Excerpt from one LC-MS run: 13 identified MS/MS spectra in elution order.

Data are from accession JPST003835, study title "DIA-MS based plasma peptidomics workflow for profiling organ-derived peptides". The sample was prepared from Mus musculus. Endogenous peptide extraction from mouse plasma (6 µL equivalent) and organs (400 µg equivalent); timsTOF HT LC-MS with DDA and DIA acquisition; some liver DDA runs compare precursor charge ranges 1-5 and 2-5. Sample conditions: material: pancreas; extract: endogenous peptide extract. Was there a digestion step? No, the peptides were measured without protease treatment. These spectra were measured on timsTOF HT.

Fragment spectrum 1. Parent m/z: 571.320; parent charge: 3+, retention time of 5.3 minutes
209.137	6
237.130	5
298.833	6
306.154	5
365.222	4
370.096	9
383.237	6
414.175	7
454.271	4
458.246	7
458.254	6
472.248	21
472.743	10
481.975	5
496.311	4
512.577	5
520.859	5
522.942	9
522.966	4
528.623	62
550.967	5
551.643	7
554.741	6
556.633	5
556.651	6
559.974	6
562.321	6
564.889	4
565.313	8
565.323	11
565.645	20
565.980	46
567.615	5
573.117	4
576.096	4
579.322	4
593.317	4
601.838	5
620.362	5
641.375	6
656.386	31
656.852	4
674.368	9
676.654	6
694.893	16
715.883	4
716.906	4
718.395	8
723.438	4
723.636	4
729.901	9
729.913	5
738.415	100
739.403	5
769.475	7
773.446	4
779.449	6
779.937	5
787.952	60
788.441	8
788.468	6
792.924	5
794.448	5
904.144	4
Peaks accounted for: [(738.415, "y(12)^2"), (787.952, "y(13)^2"), (656.386, "y(5)"), (472.248, "b(8)^2"), (565.645, "precursor-NH3^3"), (694.893, "y(11)^2"), (729.901, "y(12)-NH3^2"), (565.313, "precursor-H2O^3"), (769.475, "y(6)"), (779.449, "y(13)-NH3^2"), (383.237, "y(3)-NH3"), (209.137, "a(2)"), (237.130, "b(2)"), (306.154, "b(3)-H2O"), (656.852, "b(11)^2")]
Best candidate: HVSPRTQHIQQPRK
Estimated probability: 90%
Lower-ranked matches: none
Calculated mass: 1710.9390 Da
Cleavages seen: 6 of 13
Source protein: Death-associated protein 1 (Dap, Q91XC8)
Residues: 89-102
Precursor neutral mass: 1710.938 Da

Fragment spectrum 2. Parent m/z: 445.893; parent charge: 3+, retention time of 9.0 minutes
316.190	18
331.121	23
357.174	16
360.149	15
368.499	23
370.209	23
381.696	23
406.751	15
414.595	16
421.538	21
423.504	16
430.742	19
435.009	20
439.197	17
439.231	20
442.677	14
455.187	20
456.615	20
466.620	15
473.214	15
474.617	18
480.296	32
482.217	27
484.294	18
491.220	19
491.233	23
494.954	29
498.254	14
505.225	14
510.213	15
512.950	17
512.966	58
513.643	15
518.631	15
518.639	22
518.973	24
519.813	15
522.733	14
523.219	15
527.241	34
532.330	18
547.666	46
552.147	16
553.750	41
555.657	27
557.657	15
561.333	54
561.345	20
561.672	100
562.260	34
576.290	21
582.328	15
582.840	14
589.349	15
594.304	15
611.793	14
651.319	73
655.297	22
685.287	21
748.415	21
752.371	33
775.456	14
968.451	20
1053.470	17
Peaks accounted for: [(651.319, "y(6)"), (553.750, "y(11)-NH3^2"), (562.260, "y(11)^2"), (752.371, "y(7)"), (482.217, "y(9)-H2O^2"), (370.209, "y(3)"), (576.290, "y(5)-H2O"), (439.231, "int. SHTL"), (491.220, "y(9)^2"), (357.174, "int. VAAD"), (360.149, "int. NTGS"), (594.304, "y(5)"), (611.793, "y(12)^2")]
Best candidate: LVAADNTGSHTLH
Estimated probability: 99%
Lower-ranked matches: none
Calculated mass: 1334.6579 Da
Cleavages seen: 7 of 12
Source protein: RELT-like protein 1 (Rell1, Q8K2J7)
Residues: 26-38
Precursor neutral mass: 1334.657 Da

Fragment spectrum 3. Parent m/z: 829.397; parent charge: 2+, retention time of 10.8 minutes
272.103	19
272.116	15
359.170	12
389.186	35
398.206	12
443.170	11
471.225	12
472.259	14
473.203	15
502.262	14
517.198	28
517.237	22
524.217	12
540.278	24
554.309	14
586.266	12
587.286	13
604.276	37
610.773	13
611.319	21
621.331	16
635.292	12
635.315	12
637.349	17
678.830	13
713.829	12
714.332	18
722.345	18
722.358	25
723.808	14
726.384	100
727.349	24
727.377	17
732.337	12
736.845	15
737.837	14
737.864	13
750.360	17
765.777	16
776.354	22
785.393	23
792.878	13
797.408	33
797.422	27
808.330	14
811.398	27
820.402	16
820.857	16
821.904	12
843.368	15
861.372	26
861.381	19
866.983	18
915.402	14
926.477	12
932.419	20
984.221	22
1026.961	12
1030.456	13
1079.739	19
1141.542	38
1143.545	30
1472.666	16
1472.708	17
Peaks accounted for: [(726.384, "y(7)"), (1141.542, "y(11)"), (604.276, "b(6)"), (389.186, "b(4)"), (797.422, "y(8)"), (540.278, "int. PKQDA"), (727.349, "b(14)-H2O^2"), (517.237, "b(5)"), (776.354, "b(15)-NH3^2"), (611.319, "y(6)-H2O"), (932.419, "b(9)"), (272.103, "b(3)-H2O"), (861.381, "b(8)"), (714.332, "b(7)-H2O"), (750.360, "y(14)^2"), (820.402, "precursor-H2O^2"), (843.368, "b(8)-H2O"), (473.203, "int. QSQE"), (915.402, "b(9)-NH3"), (586.266, "b(6)-H2O"), (635.315, "y(12)^2"), (732.337, "b(7)")]
Best candidate: ASMVQSQEAPKQDAPA
Estimated probability: 90%
Lower-ranked matches: none
Calculated mass: 1656.7777 Da
Cleavages seen: 7 of 15
Source protein: Ribosome-binding protein 1 (Rrbp1, Q99PL5)
Residues: 813-828
Precursor neutral mass: 1656.779 Da

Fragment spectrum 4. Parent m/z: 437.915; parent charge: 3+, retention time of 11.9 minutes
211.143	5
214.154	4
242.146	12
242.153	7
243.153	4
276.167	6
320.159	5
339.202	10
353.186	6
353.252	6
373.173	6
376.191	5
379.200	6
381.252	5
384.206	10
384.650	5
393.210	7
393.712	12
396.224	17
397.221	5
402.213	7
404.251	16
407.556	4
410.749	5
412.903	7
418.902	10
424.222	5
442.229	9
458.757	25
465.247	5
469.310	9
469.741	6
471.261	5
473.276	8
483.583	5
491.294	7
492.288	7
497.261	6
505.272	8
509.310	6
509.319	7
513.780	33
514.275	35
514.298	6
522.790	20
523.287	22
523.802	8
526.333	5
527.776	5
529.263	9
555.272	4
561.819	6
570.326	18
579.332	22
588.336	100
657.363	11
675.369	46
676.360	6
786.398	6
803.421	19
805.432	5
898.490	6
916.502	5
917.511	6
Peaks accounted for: [(588.336, "y(5)"), (675.369, "y(6)"), (514.275, "y(9)-NH3^2"), (513.780, "y(9)-H2O^2"), (458.757, "y(8)^2"), (579.332, "y(10)^2"), (523.287, "y(9)^2 M+1"), (522.790, "y(9)^2"), (803.421, "y(7)"), (570.326, "y(5)-H2O"), (396.224, "b(4)"), (404.251, "y(3)"), (657.363, "y(6)-H2O"), (339.202, "int. PIQ"), (442.229, "int. PSKE"), (473.276, "y(4)-H2O"), (393.210, "y(7)-H2O^2"), (492.288, "b(5)-NH3"), (491.294, "b(5)-H2O"), (402.213, "y(7)^2"), (509.310, "b(5)"), (898.490, "y(8)-H2O"), (786.398, "y(7)-NH3"), (379.200, "b(4)-NH3"), (917.511, "y(8) M+1"), (916.502, "y(8)"), (211.143, "int. PI")]
Best candidate: GPIQLQSPSKEK
Estimated probability: 99%
Lower-ranked matches: none
Calculated mass: 1310.7194 Da
Cleavages seen: 7 of 11
Source protein: Scavenger receptor cysteine-rich domain-containing protein DMBT1 (Dmbt1, Q60997)
Residues: 2016-2027
Precursor neutral mass: 1310.723 Da

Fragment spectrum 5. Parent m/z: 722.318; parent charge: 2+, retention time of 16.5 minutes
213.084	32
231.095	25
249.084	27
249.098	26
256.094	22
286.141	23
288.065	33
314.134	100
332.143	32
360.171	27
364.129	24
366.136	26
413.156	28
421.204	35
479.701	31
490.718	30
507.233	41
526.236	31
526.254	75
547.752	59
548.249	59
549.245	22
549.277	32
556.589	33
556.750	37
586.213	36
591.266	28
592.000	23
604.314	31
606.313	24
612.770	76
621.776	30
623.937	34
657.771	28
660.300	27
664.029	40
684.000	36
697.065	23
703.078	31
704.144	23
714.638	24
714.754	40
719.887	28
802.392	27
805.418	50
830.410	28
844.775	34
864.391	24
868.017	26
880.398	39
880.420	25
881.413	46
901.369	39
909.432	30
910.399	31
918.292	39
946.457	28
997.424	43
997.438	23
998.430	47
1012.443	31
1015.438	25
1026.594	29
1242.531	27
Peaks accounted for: [(314.134, "b(3)-H2O"), (526.254, "b(5)"), (998.430, "y(9)-NH3"), (997.424, "y(9)-H2O"), (880.398, "b(8)"), (901.369, "y(8)-NH3"), (332.143, "b(3)"), (1015.438, "y(9)")]
Best candidate: TTEPPPEQMTESP
Estimated probability: 90%
Lower-ranked matches: none
Calculated mass: 1442.6235 Da
Cleavages seen: 4 of 12
Source protein: Tumor protein D52 (Tpd52, Q62393)
Residues: 212-224
Precursor neutral mass: 1442.621 Da

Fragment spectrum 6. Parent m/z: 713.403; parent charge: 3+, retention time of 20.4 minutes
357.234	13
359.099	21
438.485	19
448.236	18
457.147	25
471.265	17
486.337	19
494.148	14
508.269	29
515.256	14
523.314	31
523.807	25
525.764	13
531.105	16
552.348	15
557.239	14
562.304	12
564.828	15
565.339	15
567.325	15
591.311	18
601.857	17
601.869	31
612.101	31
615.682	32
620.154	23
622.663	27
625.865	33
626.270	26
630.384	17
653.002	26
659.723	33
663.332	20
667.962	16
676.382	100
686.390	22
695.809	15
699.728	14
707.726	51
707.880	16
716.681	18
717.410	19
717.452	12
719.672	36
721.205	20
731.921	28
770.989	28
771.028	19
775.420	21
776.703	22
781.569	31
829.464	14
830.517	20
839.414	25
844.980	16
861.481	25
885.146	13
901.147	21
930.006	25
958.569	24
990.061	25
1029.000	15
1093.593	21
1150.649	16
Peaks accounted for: [(676.382, "y(5)"), (707.726, "precursor-NH3^3"), (523.314, "b(9)^2"), (731.921, "b(13)^2"), (861.481, "y(7)"), (958.569, "b(8)"), (1093.593, "y(9)"), (717.410, "b(6)"), (564.828, "b(10)-H2O^2"), (562.304, "y(4)-NH3")]
Best candidate: NVRALYIKSTMGKPQRLY
Estimated probability: 90%
Lower-ranked matches: none
Calculated mass: 2137.1830 Da
Cleavages seen: 5 of 17
Source protein: Large ribosomal subunit protein uL1 (Rpl10a, P53026)
Residues: 200-217
Precursor neutral mass: 2137.187 Da

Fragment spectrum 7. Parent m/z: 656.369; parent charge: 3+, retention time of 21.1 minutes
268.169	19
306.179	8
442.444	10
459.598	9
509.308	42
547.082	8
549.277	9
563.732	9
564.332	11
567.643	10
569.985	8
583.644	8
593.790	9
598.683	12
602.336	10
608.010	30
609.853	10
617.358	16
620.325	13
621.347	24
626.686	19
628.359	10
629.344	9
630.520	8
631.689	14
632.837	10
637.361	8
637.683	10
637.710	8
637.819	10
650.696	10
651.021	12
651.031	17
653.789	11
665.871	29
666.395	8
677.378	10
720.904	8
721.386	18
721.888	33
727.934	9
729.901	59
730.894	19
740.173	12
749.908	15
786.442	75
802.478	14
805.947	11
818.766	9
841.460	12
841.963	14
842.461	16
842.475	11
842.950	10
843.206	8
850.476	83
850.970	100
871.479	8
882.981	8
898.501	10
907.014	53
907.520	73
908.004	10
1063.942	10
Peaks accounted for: [(850.970, "y(15)^2 M+1"), (850.476, "y(15)^2"), (786.442, "y(14)^2"), (907.520, "y(16)^2 M+1"), (729.901, "y(13)^2"), (907.014, "y(16)^2"), (509.308, "b(5)"), (665.871, "y(12)^2"), (268.169, "b(3)"), (721.386, "y(13)-NH3^2"), (651.031, "precursor-NH3^3 M+1"), (842.461, "y(15)-NH3^2 M+1"), (802.478, "y(7)"), (841.963, "y(15)-NH3^2"), (841.460, "y(15)-H2O^2"), (898.501, "y(16)-NH3^2"), (650.696, "precursor-NH3^3"), (882.981, "b(16)^2"), (637.361, "b(6)")]
Best candidate: GPIQLQSPSKEKRSLDLA
Estimated probability: 90%
Lower-ranked matches: none
Calculated mass: 1966.0847 Da
Cleavages seen: 7 of 17
Source protein: Scavenger receptor cysteine-rich domain-containing protein DMBT1 (Dmbt1, Q60997)
Residues: 2016-2033
Precursor neutral mass: 1966.085 Da

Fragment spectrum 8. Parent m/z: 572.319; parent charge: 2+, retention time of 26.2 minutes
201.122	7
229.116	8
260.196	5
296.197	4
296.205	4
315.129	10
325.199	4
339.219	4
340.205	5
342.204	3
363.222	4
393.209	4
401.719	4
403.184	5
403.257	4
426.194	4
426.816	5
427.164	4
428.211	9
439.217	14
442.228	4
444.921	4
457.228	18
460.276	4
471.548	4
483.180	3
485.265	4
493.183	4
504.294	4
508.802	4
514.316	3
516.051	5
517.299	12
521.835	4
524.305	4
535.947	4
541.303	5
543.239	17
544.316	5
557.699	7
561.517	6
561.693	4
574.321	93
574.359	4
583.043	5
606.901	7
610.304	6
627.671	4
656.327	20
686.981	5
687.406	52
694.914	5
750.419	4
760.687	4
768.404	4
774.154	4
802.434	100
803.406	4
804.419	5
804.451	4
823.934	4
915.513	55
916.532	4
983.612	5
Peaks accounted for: [(802.434, "y(8)"), (574.321, "y(6)"), (915.513, "y(9)"), (687.406, "y(7)"), (457.228, "b(4)"), (439.217, "b(4)-H2O"), (517.299, "y(5)"), (315.129, "int. GGEA"), (229.116, "b(2)"), (201.122, "a(2)"), (260.196, "y(2)"), (393.209, "y(8)-NH3^2"), (401.719, "y(8)^2"), (460.276, "y(4)"), (342.204, "b(3)")]
Best candidate: EVIDLGGEAIK
Estimated probability: 99%
Lower-ranked matches: none
Calculated mass: 1142.6183 Da
Cleavages seen: 7 of 10
Precursor neutral mass: 1142.623 Da

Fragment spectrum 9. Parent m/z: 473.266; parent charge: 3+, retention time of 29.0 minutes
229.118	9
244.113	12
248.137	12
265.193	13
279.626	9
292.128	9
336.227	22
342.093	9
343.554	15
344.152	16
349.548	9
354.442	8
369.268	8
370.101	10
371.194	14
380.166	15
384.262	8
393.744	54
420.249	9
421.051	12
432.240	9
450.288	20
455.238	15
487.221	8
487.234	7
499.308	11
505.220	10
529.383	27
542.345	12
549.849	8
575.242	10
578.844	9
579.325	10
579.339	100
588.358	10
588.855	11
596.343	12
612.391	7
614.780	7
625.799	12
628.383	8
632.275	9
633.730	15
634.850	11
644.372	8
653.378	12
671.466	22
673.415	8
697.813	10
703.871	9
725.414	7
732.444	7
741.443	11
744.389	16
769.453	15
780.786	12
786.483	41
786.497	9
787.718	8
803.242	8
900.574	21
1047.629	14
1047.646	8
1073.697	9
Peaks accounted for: [(579.339, "y(10)-NH3^2"), (393.744, "y(7)^2"), (786.483, "y(7)"), (529.383, "y(4)"), (671.466, "y(6)"), (336.227, "y(6)^2"), (450.288, "y(8)^2"), (769.453, "y(7)-NH3"), (371.194, "int. IDAA"), (265.193, "y(4)^2"), (578.844, "y(10)-H2O^2"), (384.262, "y(3)-NH3")]
Best candidate: GGEQFIDAAKIIR
Estimated probability: 90%
Lower-ranked matches: none
Calculated mass: 1416.7725 Da
Cleavages seen: 4 of 12
Source protein: trypsin (Prss3b, Q9CPN9)
Residues: 84-96
Precursor neutral mass: 1416.776 Da

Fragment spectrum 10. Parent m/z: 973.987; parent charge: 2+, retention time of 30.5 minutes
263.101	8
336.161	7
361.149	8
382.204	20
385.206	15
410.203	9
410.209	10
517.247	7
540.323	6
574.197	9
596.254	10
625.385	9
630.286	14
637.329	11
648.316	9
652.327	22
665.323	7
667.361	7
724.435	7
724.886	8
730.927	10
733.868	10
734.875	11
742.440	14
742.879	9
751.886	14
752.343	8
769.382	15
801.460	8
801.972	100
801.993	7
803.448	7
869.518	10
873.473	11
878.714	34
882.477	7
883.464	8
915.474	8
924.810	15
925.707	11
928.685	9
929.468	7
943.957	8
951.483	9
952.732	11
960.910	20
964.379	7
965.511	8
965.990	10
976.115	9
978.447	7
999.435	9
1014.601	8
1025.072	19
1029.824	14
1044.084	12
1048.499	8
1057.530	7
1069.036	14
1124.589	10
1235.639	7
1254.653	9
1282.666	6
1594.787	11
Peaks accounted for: [(769.382, "y(15)^2"), (630.286, "y(5)"), (637.329, "a(7)"), (733.868, "y(14)^2"), (410.203, "b(4)"), (336.161, "y(3)-H2O"), (665.323, "b(7)"), (1057.530, "y(9)")]
Best candidate: (-17.03)-QQGIAPSGPAGELKFEPHT
Estimated probability: 90%
Lower-ranked matches: none
Calculated mass: 1945.9534 Da
Cleavages seen: 5 of 18
Source protein: Nucleobindin-2 (Nucb2, P81117)
Residues: 402-420
Precursor neutral mass: 1945.959 Da

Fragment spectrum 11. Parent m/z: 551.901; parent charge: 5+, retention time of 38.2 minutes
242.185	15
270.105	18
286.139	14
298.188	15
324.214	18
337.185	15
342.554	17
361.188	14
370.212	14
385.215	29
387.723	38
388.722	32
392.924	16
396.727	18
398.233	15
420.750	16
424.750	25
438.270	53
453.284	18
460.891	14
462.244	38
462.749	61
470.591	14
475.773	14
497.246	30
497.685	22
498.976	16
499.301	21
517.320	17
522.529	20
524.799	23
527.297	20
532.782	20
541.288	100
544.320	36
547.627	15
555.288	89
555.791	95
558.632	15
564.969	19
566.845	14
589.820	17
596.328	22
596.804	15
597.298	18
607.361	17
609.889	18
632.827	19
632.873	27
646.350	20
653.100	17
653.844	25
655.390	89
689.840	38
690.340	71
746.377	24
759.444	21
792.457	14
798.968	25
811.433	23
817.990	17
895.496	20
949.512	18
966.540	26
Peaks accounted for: [(555.791, "b(9)^2 M+1"), (655.390, "b(6)"), (555.288, "b(9)^2"), (462.244, "b(8)^2"), (689.840, "b(12)^2"), (387.723, "b(7)-H2O^2"), (497.246, "y(4)"), (385.215, "b(3)"), (632.873, "y(11)^2"), (966.540, "y(8)"), (746.377, "b(13)^2"), (524.799, "y(9)-NH3^2"), (499.301, "a(5)"), (895.496, "b(16)^2"), (527.297, "b(5)"), (949.512, "y(8)-NH3"), (396.727, "b(7)^2"), (792.457, "b(7)"), (286.139, "int. GDI")]
Best candidate: RLDAAKHMWPGDIKAVLDKLHNLN
Estimated probability: 90%
Lower-ranked matches: none
Calculated mass: 2754.4752 Da
Cleavages seen: 10 of 23
Precursor neutral mass: 2754.469 Da

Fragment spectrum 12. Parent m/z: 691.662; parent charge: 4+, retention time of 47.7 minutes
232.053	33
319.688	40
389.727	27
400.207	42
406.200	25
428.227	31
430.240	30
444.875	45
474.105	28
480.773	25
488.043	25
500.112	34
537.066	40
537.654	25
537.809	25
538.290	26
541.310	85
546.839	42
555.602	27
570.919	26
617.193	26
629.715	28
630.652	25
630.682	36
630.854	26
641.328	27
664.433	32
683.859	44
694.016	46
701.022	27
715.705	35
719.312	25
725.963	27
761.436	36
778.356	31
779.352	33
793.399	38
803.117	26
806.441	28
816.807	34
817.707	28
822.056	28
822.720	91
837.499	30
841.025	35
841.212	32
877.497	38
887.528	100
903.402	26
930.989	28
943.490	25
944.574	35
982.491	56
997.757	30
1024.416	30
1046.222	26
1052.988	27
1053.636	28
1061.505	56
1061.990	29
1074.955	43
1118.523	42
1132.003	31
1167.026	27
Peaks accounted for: [(887.528, "y(14)^2"), (541.310, "b(5)"), (319.688, "b(6)^2"), (877.497, "b(9)"), (428.227, "b(4)"), (430.240, "b(9)-H2O^2"), (629.715, "y(15)^3"), (806.441, "b(8)"), (537.809, "b(11)-NH3^2")]
Best candidate: (+42.01)-AASRLPPAALTLKQFMRRQQVLLL
Estimated probability: 90%
Lower-ranked matches: none
Calculated mass: 2762.6105 Da
Cleavages seen: 6 of 23
Source protein: LYR motif-containing protein 2 (Lyrm2, Q8R033)
Residues: 2-25
Precursor neutral mass: 2762.619 Da

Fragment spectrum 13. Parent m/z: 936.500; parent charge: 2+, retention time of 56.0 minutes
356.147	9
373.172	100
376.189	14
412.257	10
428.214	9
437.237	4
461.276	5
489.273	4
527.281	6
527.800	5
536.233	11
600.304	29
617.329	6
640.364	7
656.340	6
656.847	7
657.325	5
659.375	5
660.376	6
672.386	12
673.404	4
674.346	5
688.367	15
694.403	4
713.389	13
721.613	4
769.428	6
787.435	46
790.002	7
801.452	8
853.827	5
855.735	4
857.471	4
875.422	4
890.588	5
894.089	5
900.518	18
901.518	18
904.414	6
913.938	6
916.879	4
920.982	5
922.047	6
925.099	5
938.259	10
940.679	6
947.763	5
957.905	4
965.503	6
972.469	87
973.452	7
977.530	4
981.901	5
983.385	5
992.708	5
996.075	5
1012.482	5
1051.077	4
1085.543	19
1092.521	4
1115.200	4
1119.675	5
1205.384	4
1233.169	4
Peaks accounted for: [(373.172, "y(3)"), (972.469, "y(8)"), (787.435, "b(7)"), (600.304, "b(5)-NH3"), (1085.543, "y(9)"), (901.518, "b(8) M+1"), (900.518, "b(8)"), (688.367, "b(6)"), (376.189, "b(3)"), (536.233, "y(4)"), (412.257, "int. LQAV"), (356.147, "y(3)-NH3"), (428.214, "int. DLQA"), (660.376, "a(6)"), (617.329, "b(5)"), (769.428, "b(7)-H2O"), (461.276, "a(4)"), (489.273, "b(4)"), (875.422, "y(7)"), (437.237, "int. LPPE")]
Best candidate: FIDLQAVLPPELYPQE
Estimated probability: 99%
Lower-ranked matches: none
Calculated mass: 1870.9717 Da
Cleavages seen: 9 of 15
Source protein: Sigma intracellular receptor 2 (Tmem97, Q8VD00)
Residues: 27-42
Precursor neutral mass: 1870.985 Da